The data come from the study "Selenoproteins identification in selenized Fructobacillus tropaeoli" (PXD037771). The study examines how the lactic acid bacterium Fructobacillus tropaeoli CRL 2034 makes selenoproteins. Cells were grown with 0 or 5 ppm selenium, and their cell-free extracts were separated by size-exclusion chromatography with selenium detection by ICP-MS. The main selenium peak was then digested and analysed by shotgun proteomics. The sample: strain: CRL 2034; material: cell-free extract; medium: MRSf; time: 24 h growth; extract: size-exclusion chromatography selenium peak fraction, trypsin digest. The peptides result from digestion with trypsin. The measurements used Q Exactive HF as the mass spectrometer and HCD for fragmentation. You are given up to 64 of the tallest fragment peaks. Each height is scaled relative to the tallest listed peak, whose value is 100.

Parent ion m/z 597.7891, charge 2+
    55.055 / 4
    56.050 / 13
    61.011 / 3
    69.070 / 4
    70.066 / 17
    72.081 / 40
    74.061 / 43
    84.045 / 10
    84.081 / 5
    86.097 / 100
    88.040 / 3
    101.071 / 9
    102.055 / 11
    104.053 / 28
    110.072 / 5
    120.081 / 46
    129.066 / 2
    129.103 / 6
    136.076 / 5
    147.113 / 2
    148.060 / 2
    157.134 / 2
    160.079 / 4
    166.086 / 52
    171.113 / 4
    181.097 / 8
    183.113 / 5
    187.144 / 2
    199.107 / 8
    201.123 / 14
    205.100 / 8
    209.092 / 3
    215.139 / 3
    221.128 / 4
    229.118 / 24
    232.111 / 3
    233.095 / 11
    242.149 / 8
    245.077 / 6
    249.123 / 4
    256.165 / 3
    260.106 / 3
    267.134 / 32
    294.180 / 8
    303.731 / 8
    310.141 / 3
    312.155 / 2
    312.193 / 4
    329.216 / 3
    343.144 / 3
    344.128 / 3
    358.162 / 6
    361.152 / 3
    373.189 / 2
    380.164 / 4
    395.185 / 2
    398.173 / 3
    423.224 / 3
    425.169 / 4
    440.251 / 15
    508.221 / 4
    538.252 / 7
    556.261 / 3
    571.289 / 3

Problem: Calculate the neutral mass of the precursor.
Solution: Neutral mass: 1193.564 Da; formula: (m/z − 1.00728) × 2.

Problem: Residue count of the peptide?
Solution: It contains 10 residues.

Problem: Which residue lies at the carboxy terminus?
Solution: F, that is, phenylalanine.

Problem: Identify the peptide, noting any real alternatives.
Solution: IDEPTLQMTF
Est. probability: 99%
Alternatives: -

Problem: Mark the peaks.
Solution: y1 166.086, y2 267.134, y3 398.173, b2 229.118, b3 358.162, b5 556.261, y2-18 249.123, y3-18 380.164, y4-18 508.221, b5-18 538.252, a2 201.123, internal PT-28 171.113, internal PT-18 181.097, internal TL-28 187.144, internal PT 199.107, internal MT-28 205.100, internal TL 215.139, internal QM-28 232.111, internal MT 233.095, internal LQ 242.149, internal DE 245.077, internal QM 260.106, internal PTL-18 294.180, internal PTL 312.193, internal QMT-18 343.144, internal QMT 361.152, internal LQM 373.189, internal PTLQ 440.251, internal PTLQM 571.289, imm(P) 70.066, imm(T) 74.061, imm(E-18) 84.045, imm(L/I) 86.097, imm(D) 88.040, imm(Q) 101.071, imm(E) 102.055, imm(M) 104.053, imm(F) 120.081

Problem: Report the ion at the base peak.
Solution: m/z 86.097 is imm(L/I): the immonium ion of leucine or isoleucine.

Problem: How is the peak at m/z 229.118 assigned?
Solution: Peak m/z 229.118 -> b2: the first 2 residues (ID), charge 1+.